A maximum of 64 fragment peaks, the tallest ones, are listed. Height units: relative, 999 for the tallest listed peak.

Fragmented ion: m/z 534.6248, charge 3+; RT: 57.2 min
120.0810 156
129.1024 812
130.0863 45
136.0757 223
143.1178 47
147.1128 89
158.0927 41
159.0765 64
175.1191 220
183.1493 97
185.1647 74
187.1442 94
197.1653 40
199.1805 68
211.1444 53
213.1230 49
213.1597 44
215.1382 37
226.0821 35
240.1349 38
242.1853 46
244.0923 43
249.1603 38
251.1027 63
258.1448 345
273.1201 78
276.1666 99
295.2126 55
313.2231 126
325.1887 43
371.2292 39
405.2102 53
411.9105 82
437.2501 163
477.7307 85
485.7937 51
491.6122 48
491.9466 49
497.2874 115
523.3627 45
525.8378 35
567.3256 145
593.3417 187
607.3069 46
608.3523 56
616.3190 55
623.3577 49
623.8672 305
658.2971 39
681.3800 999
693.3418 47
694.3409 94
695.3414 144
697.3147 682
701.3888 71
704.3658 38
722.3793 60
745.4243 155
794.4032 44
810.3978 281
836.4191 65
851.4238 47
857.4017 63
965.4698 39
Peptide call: KAIPLNENEGVYVR 0.99
Calculated mass: 1600.8573 Da
Share of listed intensity explained: 16%
Backbone bonds with an ion: 8 of 13
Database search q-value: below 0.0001
Measured neutral mass: 1600.853 Da
Matched peaks:
- 136.0757: Imm-Y
- 158.0927: y1-NH3+
- 175.1191: y1+
- 295.2126: b3-H2O+
- 313.2231: b3+
- 437.2501: y3+
- 523.3627: b5+
- 593.3417: y5+
- 704.3658: y6-H2O+
- 722.3793: y6+
- 836.4191: y7+
- 965.4698: y8+

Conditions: Sample source (organism): Nematostella vectensis. Enzyme: trypsin. Acquisition: HCD on Q Exactive.